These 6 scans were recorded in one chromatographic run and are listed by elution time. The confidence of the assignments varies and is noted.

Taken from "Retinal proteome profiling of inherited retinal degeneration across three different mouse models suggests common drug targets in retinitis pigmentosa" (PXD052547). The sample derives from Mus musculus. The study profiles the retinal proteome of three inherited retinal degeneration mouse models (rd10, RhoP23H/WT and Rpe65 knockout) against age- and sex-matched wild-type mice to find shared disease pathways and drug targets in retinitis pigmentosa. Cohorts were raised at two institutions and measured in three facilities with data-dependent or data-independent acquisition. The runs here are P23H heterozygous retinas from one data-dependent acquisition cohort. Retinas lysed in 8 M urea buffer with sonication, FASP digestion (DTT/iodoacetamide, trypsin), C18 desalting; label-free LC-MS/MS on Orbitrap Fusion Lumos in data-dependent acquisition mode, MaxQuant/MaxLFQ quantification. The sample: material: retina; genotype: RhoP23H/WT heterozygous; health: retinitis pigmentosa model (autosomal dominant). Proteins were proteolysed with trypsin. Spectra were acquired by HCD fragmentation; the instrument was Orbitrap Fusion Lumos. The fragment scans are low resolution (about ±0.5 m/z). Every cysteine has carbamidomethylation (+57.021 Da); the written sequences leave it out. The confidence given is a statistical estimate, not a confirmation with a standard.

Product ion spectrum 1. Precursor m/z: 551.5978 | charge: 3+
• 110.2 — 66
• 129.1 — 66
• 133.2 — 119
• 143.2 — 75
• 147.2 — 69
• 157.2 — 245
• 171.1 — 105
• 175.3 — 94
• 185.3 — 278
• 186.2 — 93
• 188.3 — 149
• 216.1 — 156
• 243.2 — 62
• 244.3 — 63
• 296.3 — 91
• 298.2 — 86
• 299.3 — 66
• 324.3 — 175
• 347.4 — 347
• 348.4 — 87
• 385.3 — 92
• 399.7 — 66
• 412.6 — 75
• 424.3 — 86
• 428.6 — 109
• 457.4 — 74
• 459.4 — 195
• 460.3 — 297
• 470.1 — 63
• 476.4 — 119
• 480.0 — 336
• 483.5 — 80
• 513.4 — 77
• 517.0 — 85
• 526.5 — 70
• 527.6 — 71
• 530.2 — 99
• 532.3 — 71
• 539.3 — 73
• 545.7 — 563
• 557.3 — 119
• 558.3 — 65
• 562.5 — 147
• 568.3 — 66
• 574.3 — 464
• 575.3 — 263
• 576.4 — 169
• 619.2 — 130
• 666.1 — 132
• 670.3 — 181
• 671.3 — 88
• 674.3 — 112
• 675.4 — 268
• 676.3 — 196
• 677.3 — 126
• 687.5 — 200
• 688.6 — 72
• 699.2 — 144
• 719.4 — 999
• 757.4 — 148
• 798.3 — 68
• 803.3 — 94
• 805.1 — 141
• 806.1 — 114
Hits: {"RVEFSGECLNLGDR picked at isotope +1": "70%", "RVEFSGECLN(+0.98)LGDR": "20%"}
Precursor neutral mass: 1651.772 Da (M+1 peak)
Peaks accounted for, taking the likeliest candidate:
  129.1 a1
  175.3 y1
  347.4 y3
  385.3 b3
  424.3 y7++
  460.3 y4
  480.0 y8-H2O++
  483.5 b8++
  532.3 b4
  557.3 y5-NH3
  574.3 y5
  619.2 b5
  670.3 y6-NH3
  671.3 y6-NH3 isotope
  687.5 y6
  688.6 y6 isotope
  699.2 y12++

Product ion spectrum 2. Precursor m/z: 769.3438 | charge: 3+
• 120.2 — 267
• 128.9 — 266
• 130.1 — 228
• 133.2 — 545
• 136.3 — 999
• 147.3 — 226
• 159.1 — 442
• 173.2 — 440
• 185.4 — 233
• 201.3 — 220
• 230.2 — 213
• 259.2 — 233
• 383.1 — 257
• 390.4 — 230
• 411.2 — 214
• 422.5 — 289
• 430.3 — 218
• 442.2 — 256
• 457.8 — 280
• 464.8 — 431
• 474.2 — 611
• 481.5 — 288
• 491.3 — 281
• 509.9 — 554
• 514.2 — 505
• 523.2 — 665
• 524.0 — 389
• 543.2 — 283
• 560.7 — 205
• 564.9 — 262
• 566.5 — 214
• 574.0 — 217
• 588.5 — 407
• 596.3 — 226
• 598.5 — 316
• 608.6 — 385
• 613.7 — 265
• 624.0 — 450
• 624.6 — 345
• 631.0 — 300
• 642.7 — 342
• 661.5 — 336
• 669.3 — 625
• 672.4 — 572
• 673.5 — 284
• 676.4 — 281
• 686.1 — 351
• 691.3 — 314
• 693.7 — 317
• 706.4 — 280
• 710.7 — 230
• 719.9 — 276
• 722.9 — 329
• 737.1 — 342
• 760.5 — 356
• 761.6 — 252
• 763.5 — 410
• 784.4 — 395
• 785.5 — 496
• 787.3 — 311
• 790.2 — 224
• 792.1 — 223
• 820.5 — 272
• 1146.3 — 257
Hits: {"SWHNVYCVINNQEM(+15.99)GFYK picked at isotope +1": "80%"}
Precursor neutral mass: 2305.010 Da (M+1 peak)
Peaks accounted for:
  120.2 imm(F)
  136.3 imm(Y)
  147.3 y1
  159.1 imm(W)
  411.2 b3
  474.2 b7++
  514.2 y4
  564.9 y9-H2O++
  574.0 y9++
  596.3 a5
  661.5 y5
  787.3 b6
  790.2 y6

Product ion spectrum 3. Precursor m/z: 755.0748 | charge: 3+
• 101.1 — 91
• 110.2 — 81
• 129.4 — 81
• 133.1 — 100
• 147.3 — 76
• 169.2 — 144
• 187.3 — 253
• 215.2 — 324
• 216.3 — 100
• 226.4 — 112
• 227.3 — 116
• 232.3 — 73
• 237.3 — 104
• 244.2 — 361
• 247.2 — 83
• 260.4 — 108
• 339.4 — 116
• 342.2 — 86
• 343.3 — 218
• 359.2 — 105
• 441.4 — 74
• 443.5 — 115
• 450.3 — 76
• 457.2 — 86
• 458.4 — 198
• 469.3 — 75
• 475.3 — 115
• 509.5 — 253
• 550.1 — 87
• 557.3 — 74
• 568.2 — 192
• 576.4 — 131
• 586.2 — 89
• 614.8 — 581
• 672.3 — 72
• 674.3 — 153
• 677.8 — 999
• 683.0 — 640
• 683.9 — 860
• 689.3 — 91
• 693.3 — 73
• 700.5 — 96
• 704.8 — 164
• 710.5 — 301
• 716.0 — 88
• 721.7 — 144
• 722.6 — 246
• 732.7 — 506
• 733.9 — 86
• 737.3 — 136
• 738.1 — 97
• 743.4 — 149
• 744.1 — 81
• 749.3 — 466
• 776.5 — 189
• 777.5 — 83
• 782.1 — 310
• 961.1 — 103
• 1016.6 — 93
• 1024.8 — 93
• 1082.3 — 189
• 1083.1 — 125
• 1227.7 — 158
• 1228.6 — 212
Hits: {"VDQDQNVVHPQLLSLTSQLK picked at isotope +1": "80%"}
Precursor neutral mass: 2262.203 Da (M+1 peak)
Peaks accounted for:
  110.2 imm(H)
  147.3 y1
  187.3 a2
  215.2 b2
  260.4 y2
  343.3 b3
  441.4 b4-NH3
  458.4 b4 or y4-NH3
  475.3 y4
  576.4 y5
  586.2 b5
  614.8 y11++
  683.0 y12++
  689.3 y6
  700.5 b6
  732.7 y13++
  776.5 y7
  777.5 y7 isotope
  782.1 y14++
  1024.8 y18++
  1082.3 y19++
  1227.7 y11

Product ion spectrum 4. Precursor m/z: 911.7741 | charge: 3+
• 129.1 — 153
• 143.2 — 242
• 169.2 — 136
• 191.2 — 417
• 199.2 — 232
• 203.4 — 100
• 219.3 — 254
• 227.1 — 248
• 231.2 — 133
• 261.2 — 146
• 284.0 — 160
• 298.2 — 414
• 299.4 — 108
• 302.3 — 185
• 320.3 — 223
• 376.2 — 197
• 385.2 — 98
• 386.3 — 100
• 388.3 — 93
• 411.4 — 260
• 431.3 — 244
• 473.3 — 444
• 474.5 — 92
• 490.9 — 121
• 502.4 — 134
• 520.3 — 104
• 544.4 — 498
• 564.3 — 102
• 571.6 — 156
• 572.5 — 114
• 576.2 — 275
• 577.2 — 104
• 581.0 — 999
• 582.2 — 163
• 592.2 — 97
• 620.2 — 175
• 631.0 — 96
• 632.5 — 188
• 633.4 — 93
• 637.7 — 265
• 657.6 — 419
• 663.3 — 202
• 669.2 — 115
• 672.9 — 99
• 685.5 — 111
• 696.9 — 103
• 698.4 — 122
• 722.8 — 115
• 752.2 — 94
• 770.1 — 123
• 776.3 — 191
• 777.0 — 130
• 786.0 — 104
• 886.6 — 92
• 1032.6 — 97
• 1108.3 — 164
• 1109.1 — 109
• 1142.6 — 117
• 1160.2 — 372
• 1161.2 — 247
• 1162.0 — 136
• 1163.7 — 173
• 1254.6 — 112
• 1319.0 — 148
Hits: {"LIDDYGVEEEPAELPEGTSLTVDNK": "90%"}
Precursor neutral mass: 2732.300 Da
Peaks accounted for:
  227.1 b2
  376.2 y3
  576.2 y5
  577.2 y5 isotope
  581.0 y11++
  592.2 a5
  620.2 b5
  657.6 b12-H2O++
  776.3 y7 or b7
  777.0 y15-H2O++
  786.0 y15++

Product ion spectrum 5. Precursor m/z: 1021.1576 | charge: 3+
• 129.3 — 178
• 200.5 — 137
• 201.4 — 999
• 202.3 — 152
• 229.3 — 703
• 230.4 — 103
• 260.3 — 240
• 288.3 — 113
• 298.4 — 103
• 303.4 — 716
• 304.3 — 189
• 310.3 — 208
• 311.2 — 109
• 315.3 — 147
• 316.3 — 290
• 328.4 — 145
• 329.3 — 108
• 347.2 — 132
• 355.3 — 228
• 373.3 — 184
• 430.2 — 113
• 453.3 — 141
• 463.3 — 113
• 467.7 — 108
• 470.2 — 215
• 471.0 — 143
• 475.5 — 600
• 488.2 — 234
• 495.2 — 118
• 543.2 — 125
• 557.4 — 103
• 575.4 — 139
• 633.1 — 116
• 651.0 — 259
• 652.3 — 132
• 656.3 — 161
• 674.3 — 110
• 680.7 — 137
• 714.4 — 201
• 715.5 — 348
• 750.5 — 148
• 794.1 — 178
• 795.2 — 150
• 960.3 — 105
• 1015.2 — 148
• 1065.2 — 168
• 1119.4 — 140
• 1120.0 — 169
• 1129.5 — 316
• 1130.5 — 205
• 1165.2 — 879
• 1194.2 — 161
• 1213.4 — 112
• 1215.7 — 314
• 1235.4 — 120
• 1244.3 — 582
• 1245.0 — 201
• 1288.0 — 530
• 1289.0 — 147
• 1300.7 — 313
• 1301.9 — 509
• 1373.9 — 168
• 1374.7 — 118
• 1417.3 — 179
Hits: {"DLSGDSGTAEDLSLLSAKPQ(+0.98)DVGTLDGDQR": "75%"}
Precursor neutral mass: 3060.451 Da
Peaks accounted for:
  201.4 a2
  229.3 b2
  288.3 a3
  303.4 y2
  316.3 b3
  355.3 b4-H2O
  373.3 b4
  475.5 y4
  488.2 b5
  557.4 b6-H2O
  575.4 b6
  715.5 b8-H2O or y13++
  1065.2 y20++
  1129.5 b23++ or y21++
  1165.2 y22++
  1215.7 y23++
  1235.4 y24-H2O++
  1244.3 y24++
  1288.0 y25++
  1301.9 y12
  1373.9 y27++
  1417.3 y28++

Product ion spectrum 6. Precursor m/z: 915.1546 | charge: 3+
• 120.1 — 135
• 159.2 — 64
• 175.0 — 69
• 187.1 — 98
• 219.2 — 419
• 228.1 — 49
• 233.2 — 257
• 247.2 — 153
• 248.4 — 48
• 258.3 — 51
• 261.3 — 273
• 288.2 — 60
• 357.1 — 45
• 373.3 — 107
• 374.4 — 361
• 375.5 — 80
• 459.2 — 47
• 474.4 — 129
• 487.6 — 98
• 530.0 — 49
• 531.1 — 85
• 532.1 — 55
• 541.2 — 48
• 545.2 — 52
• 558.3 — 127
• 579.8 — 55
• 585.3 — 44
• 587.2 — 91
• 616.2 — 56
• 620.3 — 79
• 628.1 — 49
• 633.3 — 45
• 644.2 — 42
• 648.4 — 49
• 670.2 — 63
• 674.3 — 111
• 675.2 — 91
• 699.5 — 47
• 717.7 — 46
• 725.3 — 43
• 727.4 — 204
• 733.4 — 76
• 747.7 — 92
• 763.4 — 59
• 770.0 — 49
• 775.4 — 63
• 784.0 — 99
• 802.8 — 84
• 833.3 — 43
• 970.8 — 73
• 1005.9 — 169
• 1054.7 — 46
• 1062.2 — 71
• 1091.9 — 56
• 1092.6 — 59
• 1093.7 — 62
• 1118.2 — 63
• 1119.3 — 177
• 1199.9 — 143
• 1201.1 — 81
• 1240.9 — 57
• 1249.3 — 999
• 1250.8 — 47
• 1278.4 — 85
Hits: {"FVPYLIAGIQHGCQDIGAQSLSVLR picked at isotope +1": "75%", "FVPYLIAGIQHGCQ(+0.98)DIGAQSLSVLR": "10%", "FVPYLIAGIQ(+0.98)HGCQDIGAQSLSVLR": "5%"}
Precursor neutral mass: 2742.442 Da (M+1 peak)
Peaks accounted for, taking the likeliest candidate:
  120.1 imm(F)
  219.2 a2
  247.2 b2
  288.2 y2
  474.4 y4
  587.2 y5
  644.2 y12++
  674.3 y6
  733.4 b6
  784.0 b14-H2O++
  802.8 y7
  1005.9 y19++
  1062.2 y20++